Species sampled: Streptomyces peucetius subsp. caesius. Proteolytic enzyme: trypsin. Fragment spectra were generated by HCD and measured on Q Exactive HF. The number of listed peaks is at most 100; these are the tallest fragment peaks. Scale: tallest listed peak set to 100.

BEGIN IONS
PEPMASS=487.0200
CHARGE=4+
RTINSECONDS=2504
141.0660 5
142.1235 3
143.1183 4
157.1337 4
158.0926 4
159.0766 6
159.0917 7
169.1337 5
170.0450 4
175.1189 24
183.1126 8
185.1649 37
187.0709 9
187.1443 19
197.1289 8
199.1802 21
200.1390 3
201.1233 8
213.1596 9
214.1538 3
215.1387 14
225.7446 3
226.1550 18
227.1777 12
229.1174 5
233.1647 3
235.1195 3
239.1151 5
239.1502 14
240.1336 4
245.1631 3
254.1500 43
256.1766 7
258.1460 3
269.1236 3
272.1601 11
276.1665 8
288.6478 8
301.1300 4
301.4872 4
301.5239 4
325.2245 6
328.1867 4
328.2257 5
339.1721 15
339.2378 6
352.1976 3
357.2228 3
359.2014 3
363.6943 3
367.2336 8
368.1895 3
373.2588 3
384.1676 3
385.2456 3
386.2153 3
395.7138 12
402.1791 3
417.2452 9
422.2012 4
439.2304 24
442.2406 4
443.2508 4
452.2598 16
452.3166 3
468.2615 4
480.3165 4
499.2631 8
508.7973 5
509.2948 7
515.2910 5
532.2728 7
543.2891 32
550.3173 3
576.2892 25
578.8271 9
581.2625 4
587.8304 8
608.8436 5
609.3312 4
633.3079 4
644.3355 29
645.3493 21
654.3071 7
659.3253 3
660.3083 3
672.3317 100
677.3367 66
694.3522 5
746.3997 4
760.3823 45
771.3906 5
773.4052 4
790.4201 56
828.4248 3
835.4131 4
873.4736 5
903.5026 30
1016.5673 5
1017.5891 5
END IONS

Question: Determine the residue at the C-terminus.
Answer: Arginine, symbol R.

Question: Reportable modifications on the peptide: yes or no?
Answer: No modification to report.

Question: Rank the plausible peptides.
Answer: VRETGEVGTLLITHYTR (prob. 0.99)

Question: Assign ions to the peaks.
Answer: 175.12 [y1]; 276.17 [y2]; 439.23 [y3]; 576.29 [y4]; 288.65 [y4++]; 677.34 [y5]; 339.17 [y5++]; 790.42 [y6]; 395.71 [y6++]; 903.50 [y7]; 452.26 [y7++]; 508.80 [y8++]; 587.83 [y10++]; 468.26 [y12+++]; 256.18 [b2]; 543.29 [b5]; 672.33 [b6]; 828.42 [b8]; 158.09 [y1-NH3]; 422.20 [y3-NH3]; 659.33 [y5-H2O]; 660.31 [y5-NH3]; 443.25 [y7-H2O++]; 550.32 [y9-H2O++]; 578.83 [y10-H2O++]; 239.15 [b2-NH3]; 368.19 [b3-NH3]; 357.22 [a3]; 515.29 [a5]; 644.34 [a6]; 141.07 [internal-TG-H2O]; 159.08 [internal-TG]; 187.07 [internal-GE]; 187.14 [internal-TL-CO]; 197.13 [internal-TL-H2O]; 199.18 [internal-LL-CO]; 201.12 [internal-EV-CO]; 215.14 [internal-TL]; 227.18 [internal-LL]; 229.12 [internal-EV]; 239.12 [internal-TH]; 240.13 [internal-VGT-H2O]; 254.15 [internal-GTL-H2O]; 258.15 [internal-VGT]; 272.16 [internal-GTL]; 301.13 [internal-HY]; 328.23 [internal-TLL]; 352.20 [internal-ITH]; 384.17 [internal-THY-H2O]; 385.25 [internal-GTLL]; 402.18 [internal-THY]; 509.29 [y8++ 13C]
Looks chimeric with: VIDIDLER (2+), giving 213.16 [b2]; 328.19 [b3]; 417.25 [y3]; 532.27 [y4]; 760.38 [y6]; 873.47 [y7]